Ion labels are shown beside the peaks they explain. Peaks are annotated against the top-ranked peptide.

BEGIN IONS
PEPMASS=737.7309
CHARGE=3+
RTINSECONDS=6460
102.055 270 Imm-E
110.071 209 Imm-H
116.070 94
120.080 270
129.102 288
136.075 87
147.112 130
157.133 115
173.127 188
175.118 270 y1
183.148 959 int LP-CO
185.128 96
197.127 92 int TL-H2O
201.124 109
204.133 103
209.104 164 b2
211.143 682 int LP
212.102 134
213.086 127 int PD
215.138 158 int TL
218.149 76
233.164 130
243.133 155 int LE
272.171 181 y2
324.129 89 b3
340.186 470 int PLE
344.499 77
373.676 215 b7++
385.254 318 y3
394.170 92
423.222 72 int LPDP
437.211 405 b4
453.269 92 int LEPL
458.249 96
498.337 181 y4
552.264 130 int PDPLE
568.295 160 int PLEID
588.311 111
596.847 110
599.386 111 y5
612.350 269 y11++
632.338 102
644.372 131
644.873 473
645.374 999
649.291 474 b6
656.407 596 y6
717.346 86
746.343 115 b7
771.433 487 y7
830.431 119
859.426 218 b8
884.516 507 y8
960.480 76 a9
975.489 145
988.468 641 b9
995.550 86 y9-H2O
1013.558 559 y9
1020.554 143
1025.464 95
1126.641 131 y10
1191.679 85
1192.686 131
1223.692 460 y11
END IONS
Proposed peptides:
1) AHDLPDPLEPLEIDGTLLPR, high, 99%
Molecular formula: C99H159N25O32
Share of listed intensity explained: 68%
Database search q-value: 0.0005
Source protein: Glycerol-3-phosphate acyltransferase (plsB, P58130)
Neutral mass: 2210.171 Da
Order not fixed by the main ion series: A1-H2, P5-D6

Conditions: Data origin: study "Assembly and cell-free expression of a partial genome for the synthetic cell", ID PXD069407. A multicistronic plasmid carrying several genes relevant to a synthetic cell, forming a partial minimal genome, was expressed in the recombinant PURE cell-free system. The sample: material: cell-free expression reaction (PURE system); time: 16 h at 37 °C; extract: tryptic digest. Protease used: trypsin. Mass spectrometer: Q Exactive.